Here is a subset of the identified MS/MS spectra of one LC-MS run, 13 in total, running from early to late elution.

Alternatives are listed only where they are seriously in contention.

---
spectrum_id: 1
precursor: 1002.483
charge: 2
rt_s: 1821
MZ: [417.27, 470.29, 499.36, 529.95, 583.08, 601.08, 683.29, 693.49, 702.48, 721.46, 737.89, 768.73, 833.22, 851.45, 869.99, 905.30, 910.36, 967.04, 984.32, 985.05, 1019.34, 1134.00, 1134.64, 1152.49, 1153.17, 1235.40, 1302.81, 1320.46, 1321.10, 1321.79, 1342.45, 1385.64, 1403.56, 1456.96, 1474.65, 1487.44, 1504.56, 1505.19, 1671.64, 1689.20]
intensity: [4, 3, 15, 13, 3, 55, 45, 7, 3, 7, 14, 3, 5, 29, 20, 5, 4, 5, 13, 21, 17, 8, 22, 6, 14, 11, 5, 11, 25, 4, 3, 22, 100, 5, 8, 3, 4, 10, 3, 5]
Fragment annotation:
ion	m/z
y5	499.36
y7	683.29
y9	851.45
y11	1019.34
y12	1134.64
y13	1235.40
y15	1403.56
y15²⁺	702.48
y16	1474.65
y16²⁺	737.89
y19²⁺	910.36
b5	529.95
b6	601.08
b9	869.99
b10	985.05
b12	1153.17
b14	1321.10
b16	1505.19
y9-H2O	833.22
y10-NH3	905.30
y15-H2O	1385.64
b6-H2O	583.08
b10-H2O	967.04
b16-H2O	1487.44
b18-H2O	1671.64
Best candidate: [Acetyl]-AATDEAPATDPAPAPSPSPAK (strong, 90%)
Modifications: acetylation on the N-terminus
Monoisotopic mass: 2002.9484 Da
Residues the ladder does not order: A1-A2, T3-E5, P7-A8, P11-A12, P13-A14, P15-S16, P17-K21

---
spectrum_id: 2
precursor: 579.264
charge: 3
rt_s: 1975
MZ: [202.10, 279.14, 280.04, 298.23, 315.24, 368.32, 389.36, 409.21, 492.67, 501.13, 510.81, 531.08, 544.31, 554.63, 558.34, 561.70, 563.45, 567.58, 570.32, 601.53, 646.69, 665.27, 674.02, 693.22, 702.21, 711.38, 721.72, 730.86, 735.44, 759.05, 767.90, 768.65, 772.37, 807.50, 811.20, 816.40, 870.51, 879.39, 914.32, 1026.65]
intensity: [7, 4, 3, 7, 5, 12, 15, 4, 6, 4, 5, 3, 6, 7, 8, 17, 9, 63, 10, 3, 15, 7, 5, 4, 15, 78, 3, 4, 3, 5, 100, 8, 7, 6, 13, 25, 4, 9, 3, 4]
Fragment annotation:
ion	m/z
y3	389.36
y6	735.44
y6²⁺	368.32
y8	879.39
y9	1026.65
y11²⁺	646.69
y12²⁺	711.38
y13²⁺	767.90
y14²⁺	811.20
b2	202.10
b3	315.24
b8	914.32
b13²⁺	730.86
y5-NH3	558.34
y12-H2O²⁺	702.21
b3-NH3	298.23
b6-NH3	693.22
b14-H2O²⁺	772.37
Best candidate: NSLEEHFGSC[Carbamidomethyl]GEITR (very strong, 99%)
Modifications: carbamidomethylation on C10
Monoisotopic mass: 1734.7631 Da
Residues the ladder does not order: E5-H6, C10-E12, T14-R15

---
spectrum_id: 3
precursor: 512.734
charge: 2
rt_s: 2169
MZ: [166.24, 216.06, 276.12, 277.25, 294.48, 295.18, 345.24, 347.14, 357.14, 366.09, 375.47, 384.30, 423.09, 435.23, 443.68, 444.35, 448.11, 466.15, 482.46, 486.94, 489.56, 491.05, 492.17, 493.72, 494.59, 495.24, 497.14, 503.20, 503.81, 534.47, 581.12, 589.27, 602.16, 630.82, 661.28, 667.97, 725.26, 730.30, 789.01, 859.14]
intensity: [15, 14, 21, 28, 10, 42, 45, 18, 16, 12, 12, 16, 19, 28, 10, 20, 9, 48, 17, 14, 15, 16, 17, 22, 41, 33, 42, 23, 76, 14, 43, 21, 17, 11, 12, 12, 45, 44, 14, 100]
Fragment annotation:
ion	m/z
y1	166.24
y2	295.18
y3	423.09
y5	581.12
y7	725.26
b4	357.14
b7	602.16
b8	730.30
b9	859.14
y4-H2O	492.17
b6-H2O	497.14
precursor-H2O²⁺	503.81
Best candidate: ADIGSASQEF (very strong, 99%)
Modifications: none
Monoisotopic mass: 1023.4509 Da
Residues the ladder does not order: A1-I3, A6-S7

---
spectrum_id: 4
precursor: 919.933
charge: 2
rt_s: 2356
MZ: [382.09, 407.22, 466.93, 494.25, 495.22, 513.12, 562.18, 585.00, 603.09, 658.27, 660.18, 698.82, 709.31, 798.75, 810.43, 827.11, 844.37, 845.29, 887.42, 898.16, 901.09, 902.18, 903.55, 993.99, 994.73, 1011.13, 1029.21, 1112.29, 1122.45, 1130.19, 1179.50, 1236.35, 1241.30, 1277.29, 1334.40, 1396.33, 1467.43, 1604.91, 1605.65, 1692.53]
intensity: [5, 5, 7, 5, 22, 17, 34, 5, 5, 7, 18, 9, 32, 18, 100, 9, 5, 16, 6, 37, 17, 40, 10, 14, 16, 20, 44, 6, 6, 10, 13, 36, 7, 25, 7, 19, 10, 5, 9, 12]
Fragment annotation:
ion	m/z
y6	562.18
y7	709.31
y8	810.43
y11	1122.45
y12	1179.50
y13	1236.35
y14	1396.33
y14²⁺	698.82
y15	1467.43
y16²⁺	798.75
b5	603.09
b6	660.18
b8	845.29
b10	1029.21
b11	1130.19
b12	1277.29
b13	1334.40
b16	1605.65
b17	1692.53
b5-H2O	585.00
b8-H2O	827.11
b9-H2O	898.16
b10-H2O	1011.13
b11-H2O	1112.29
Best candidate: EIEAC[Carbamidomethyl]GGQAITFGGDVSK (very strong, 99%)
Modifications: carbamidomethylation on C5
Monoisotopic mass: 1837.8516 Da
Residues the ladder does not order: E1-I2, A9-I10, G14-V16

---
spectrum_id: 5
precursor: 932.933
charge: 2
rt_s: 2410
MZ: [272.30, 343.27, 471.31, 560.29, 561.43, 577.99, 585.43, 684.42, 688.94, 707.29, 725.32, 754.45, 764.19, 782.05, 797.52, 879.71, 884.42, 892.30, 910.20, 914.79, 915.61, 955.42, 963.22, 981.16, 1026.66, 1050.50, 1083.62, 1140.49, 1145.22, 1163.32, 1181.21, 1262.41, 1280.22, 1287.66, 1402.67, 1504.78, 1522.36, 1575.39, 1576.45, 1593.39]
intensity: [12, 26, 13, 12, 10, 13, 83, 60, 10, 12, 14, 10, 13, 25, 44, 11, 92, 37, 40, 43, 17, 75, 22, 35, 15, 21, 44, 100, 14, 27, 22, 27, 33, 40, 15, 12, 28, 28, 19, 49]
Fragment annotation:
ion	m/z
y2	272.30
y3	343.27
y4	471.31
y5	585.43
y6	684.42
y7	797.52
y8	884.42
y9	955.42
y10	1026.66
y11	1083.62
y12	1140.49
y13	1287.66
y14	1402.67
b6	577.99
b7	725.32
b10	910.20
b11	981.16
b13	1181.21
b14	1280.22
b16	1522.36
b17	1593.39
b7-H2O	707.29
b8-H2O	764.19
b10-H2O	892.30
b11-H2O	963.22
b13-H2O	1163.32
b14-H2O	1262.41
b17-H2O	1575.39
b8 or y15²⁺	782.05
b17-H2O 13C	1576.45
Best candidate: ASGSC[Carbamidomethyl]DFGGAASIVNQAPR (very strong, 99%)
Modifications: carbamidomethylation on C5
Monoisotopic mass: 1863.8534 Da
Residues the ladder does not order: A1-C5, P18-R19

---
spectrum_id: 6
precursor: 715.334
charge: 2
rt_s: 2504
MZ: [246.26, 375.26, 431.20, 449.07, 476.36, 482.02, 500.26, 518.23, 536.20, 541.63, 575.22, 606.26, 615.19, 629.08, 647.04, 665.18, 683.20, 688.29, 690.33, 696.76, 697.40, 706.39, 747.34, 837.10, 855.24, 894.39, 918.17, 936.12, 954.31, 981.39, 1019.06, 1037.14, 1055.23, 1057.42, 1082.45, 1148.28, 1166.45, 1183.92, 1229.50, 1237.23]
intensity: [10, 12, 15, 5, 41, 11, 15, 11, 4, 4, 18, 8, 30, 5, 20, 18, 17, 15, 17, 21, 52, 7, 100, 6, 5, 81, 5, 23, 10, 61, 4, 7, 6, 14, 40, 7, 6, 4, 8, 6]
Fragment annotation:
ion	m/z
y2	246.26
y3	375.26
y4	476.36
y5	575.22
y6	690.33
y7	747.34
y8	894.39
y9	981.39
y10	1082.45
y10²⁺	541.63
y11	1229.50
y11²⁺	615.19
b4	449.07
b5	536.20
b6	683.20
b8	855.24
b9	954.31
y11-H2O²⁺	606.26
b4-H2O	431.20
b5-H2O	518.23
b6-H2O	665.18
b11-H2O	1166.45
precursor-H2O²⁺	706.39
Best candidate: EAFTSFGDVTEAR (very strong, 99%)
Modifications: none
Monoisotopic mass: 1428.6521 Da
Residues the ladder does not order: E1-A2, A12-R13

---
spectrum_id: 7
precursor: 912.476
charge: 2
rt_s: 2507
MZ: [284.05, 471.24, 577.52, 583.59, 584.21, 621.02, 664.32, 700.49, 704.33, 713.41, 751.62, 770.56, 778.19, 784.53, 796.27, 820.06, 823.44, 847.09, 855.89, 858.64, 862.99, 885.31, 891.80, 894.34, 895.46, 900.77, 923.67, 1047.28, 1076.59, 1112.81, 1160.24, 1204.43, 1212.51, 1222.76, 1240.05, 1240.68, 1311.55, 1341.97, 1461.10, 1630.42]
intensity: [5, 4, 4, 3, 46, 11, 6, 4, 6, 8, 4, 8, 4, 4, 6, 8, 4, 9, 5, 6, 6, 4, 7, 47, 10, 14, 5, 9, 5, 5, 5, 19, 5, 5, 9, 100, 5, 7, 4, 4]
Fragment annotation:
ion	m/z
y12	1240.68
y12²⁺	621.02
y13	1311.55
y14²⁺	713.41
y17²⁺	855.89
b3	284.05
b6	584.21
y9-H2O²⁺	471.24
y12-H2O	1222.76
y14-H2O²⁺	704.33
y17-H2O²⁺	847.09
Best candidate: [Acetyl]-AAVDNAPPSPVVTVTSTR (very strong, 99%)
Modifications: acetylation on the N-terminus
Monoisotopic mass: 1822.9425 Da
Residues the ladder does not order: A2-V3, P7-R18

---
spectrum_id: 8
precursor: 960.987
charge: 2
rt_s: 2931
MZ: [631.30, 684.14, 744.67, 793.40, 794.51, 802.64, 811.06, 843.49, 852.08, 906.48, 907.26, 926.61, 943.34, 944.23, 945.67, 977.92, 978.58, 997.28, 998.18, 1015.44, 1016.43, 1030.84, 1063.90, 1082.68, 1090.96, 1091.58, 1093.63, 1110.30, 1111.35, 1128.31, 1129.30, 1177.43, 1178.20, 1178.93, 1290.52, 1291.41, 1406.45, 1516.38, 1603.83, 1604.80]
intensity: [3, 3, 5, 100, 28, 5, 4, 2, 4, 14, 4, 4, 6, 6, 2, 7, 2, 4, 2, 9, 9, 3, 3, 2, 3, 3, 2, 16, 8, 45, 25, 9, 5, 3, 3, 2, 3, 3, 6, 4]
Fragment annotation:
ion	m/z
y7	793.40
y8	906.48
y11	1177.43
y12	1290.52
y15	1603.83
y15²⁺	802.64
y16²⁺	852.08
b6	631.30
b10	1015.44
b11	1128.31
b9-H2O	926.61
y7 13C	794.51
b11 13C	1129.30
y12 13C	1291.41
y15 13C	1604.80
Best candidate: AM[Oxidation]VPTDLSIAIPEGTYAR (strong, 90%)
Modifications: oxidation on M2
Monoisotopic mass: 1919.9663 Da
Residues the ladder does not order: A1-M2, P4-D6, S8-A10, P12-R18

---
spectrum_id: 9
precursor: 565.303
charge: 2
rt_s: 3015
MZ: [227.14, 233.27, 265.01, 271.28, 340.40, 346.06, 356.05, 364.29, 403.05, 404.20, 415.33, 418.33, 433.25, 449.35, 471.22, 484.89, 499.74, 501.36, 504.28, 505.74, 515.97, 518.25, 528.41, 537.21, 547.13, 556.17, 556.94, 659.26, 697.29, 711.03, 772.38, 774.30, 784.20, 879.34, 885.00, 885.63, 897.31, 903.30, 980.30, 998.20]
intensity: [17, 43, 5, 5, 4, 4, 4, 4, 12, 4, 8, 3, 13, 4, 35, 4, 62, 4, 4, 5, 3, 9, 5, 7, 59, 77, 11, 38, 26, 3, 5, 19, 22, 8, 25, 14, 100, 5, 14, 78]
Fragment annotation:
ion	m/z
y2	233.27
y3	346.06
y4	433.25
y6	659.26
y7	774.30
y8	903.30
b2	227.14
b3	356.05
b4	471.22
b6	697.29
b7	784.20
b8	897.31
b9	998.20
b8-H2O	879.34
b9-H2O	980.30
precursor-H2O²⁺	556.17
Best candidate: IIEDPESLTL (very strong, 99%)
Modifications: none
Monoisotopic mass: 1128.5914 Da
Residues the ladder does not order: P5-E6

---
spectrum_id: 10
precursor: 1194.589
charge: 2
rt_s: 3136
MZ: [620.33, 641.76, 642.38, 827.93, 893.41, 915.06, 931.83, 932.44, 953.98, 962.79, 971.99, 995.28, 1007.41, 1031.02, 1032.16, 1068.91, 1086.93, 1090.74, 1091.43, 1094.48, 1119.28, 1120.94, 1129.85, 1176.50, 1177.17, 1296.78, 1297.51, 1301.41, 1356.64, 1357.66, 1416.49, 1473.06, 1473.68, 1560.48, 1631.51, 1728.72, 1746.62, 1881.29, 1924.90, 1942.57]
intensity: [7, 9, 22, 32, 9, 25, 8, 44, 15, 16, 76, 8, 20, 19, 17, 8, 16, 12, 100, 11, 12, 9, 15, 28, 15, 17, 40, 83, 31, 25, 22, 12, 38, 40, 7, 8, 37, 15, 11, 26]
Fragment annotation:
ion	m/z
y6	620.33
y9	893.41
y11	1091.43
y13	1301.41
y14	1416.49
y15	1473.68
y16	1560.48
y17	1631.51
y18	1746.62
y20	1942.57
y21²⁺	1007.41
y23²⁺	1094.48
y24²⁺	1129.85
b9	827.93
b10	915.06
b14	1297.51
y18-H2O	1728.72
y20-H2O²⁺	962.79
y24-H2O²⁺	1120.94
b11-H2O	953.98
y13-H2O²⁺ or b7	642.38
b11 or y20²⁺	971.99
Best candidate: [Acetyl]-SASSAPVDASGDPIPTSSVLMAASK (very strong, 99%)
Modifications: acetylation on the N-terminus
Monoisotopic mass: 2387.1526 Da
Residues the ladder does not order: P6-V7, P13-I14, P15-T16, S17-V19, L20-K25

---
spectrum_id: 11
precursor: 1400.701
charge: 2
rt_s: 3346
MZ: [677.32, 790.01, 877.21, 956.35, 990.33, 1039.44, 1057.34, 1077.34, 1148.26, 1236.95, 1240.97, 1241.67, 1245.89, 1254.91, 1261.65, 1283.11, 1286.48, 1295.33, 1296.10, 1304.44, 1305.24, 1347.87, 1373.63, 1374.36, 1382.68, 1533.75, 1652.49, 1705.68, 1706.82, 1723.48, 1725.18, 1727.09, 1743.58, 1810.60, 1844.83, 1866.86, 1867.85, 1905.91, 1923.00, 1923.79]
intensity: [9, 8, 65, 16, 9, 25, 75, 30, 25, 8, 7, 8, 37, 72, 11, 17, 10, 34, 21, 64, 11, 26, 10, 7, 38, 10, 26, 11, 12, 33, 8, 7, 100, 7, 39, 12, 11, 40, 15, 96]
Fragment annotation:
ion	m/z
y7	677.32
y8	790.01
y9	877.21
y10	990.33
y11	1077.34
y12	1148.26
y13	1261.65
y17	1743.58
y18	1844.83
b9	956.35
b10	1057.34
b15	1652.49
b16	1723.48
b17	1810.60
b18	1923.79
b10-H2O	1039.44
b16-H2O	1705.68
b18-H2O	1905.91
b16-H2O 13C	1706.82
Best candidate: TAQQIQTNATPEQQLASLSLNDGVVSS (strong, 90%)
Modifications: none
Monoisotopic mass: 2799.3886 Da
Residues the ladder does not order: T1-A9, P11-Q14, N21-S27

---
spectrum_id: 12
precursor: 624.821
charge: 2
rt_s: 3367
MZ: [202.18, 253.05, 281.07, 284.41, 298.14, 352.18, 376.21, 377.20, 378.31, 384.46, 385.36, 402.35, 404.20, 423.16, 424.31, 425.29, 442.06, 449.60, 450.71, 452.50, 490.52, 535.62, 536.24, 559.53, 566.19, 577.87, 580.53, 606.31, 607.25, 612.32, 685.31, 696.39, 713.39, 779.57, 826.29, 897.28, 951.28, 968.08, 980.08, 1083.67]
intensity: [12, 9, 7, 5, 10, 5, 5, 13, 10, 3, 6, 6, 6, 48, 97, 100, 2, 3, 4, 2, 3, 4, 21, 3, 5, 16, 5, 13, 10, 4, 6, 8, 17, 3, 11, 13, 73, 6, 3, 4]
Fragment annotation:
ion	m/z
y2	281.07
y3	352.18
y4	423.16
y5	536.24
y9	951.28
b3	298.14
b6	566.19
b7	713.39
b8	826.29
b9	897.28
b11	1083.67
b4-H2O	377.20
b7-NH3	696.39
a5	424.31
a7	685.31
Best candidate: IALPGNFLAADM[Oxidation] (very strong, 99%)
Modifications: oxidation on M12
Monoisotopic mass: 1247.6220 Da
Residues the ladder does not order: I1-L3, P4-N6

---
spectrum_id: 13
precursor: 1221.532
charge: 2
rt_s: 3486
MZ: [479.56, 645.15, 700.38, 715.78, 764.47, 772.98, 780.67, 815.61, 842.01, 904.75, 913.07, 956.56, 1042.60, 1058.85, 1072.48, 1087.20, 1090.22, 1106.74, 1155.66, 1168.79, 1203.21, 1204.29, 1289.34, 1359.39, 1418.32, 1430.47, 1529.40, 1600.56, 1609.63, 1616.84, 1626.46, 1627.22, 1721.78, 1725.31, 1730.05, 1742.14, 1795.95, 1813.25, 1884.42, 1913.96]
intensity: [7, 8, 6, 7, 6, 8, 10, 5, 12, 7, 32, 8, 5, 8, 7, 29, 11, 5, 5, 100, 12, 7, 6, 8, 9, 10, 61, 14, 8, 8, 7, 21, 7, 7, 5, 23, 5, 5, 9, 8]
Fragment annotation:
ion	m/z
y7	842.01
y8	913.07
y16	1627.22
y19	1884.42
b16	1359.39
b17	1430.47
b18	1529.40
b19	1600.56
y16-H2O	1609.63
Best candidate: TEAGAGAAADPFASAAAVADDDDLYS (strong, 90%)
Modifications: none
Monoisotopic mass: 2441.0507 Da
Residues the ladder does not order: T1-A7, A8-D10, P11-A16, D20-S26

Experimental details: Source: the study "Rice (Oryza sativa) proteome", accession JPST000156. organism=Oryza sativa. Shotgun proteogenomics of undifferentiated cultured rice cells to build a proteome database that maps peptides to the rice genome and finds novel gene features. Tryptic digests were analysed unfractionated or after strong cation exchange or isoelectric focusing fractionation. The sample: material: undifferentiated cultured cells; extract: tryptic digest; fraction: SCX flow-through. The peptides result from digestion with trypsin. Acquired on LTQ Orbitrap with CID. Low-resolution MS/MS; allow 0.5 m/z on fragment masses.